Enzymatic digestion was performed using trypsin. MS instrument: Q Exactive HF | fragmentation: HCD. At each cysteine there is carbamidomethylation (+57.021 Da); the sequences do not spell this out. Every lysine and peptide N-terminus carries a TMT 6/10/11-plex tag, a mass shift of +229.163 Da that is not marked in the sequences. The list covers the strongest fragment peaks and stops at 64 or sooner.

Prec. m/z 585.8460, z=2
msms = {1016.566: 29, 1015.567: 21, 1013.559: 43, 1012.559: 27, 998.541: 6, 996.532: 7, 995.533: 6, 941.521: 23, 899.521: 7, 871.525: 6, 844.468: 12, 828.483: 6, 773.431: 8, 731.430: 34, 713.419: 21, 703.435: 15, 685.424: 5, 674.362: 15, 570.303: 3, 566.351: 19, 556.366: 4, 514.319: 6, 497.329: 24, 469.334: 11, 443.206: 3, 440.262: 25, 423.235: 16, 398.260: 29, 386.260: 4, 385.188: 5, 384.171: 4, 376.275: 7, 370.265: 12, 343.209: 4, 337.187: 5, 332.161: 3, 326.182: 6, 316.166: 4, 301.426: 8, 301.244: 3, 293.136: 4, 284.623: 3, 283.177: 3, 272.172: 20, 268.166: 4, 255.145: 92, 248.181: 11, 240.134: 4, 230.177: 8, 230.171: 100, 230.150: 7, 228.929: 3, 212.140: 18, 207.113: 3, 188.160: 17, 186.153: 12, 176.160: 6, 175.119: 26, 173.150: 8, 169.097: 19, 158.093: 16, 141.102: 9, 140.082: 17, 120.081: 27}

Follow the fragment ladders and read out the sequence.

Neutral mass 1169.677 Da (precursor m/z 585.8460, 2+).

Stepping through the y ions from the C-terminus, beginning from water plus a proton (19.018):
y1 175.119: +156.101 = R
y2 272.172: +97.053 = P
y3 343.209: +71.037 = A
y4 440.262: +97.053 = P
y6 674.362: +234.100 = a gap consistent with A + Y, or F + S, or H + P
y7 773.431: +99.069 = V
y8 844.468: +71.037 = A
Remaining mass between the last y ion and MH+: 326.22 = P with the terminal +229.16

With a proton (1.007) as the starting point, the b ladder from the N-terminus reads:
b2 398.260: +397.253 = a gap consistent with A + P, after taking off the terminal +229.16
b3 497.329: +99.069 = V
b5 731.430: +234.101 = a gap consistent with A + Y, or F + S, or H + P
b6 828.483: +97.053 = P
b7 899.521: +71.038 = A
Taking water and the last b ion from MH+ leaves 253.15 = a gap consistent with P + R

Combined: PAV<234.101>PAPR. These steps give only the mass of each gap.

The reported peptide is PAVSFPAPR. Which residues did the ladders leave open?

SF accounts for the 234.101 gap (calc. 234.100).
Its calculated mass is 1169.676 Da, and the precursor gives 1169.677.

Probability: 99%
Fragment annotation: 120.081 imm(F), 141.102 int(PA-CO), 158.093 y1-NH3, 169.097 int(PA), 175.119 y1, 230.171 cleaved tag, 255.145 y2-NH3, 272.172 y2, 316.166 int(FPA), 326.182 y3-NH3, 332.161 int(SFP), 343.209 y3, 370.265 a2, 398.260 b2, 423.235 y4-NH3, 440.262 y4, 469.334 a3, 497.329 b3, 566.351 b4-H2O, 570.303 y5-NH3, 674.362 y6, 703.435 a5, 713.419 b5-H2O, 731.430 b5, 773.431 y7, 828.483 b6, 844.468 y8, 871.525 a7, 899.521 b7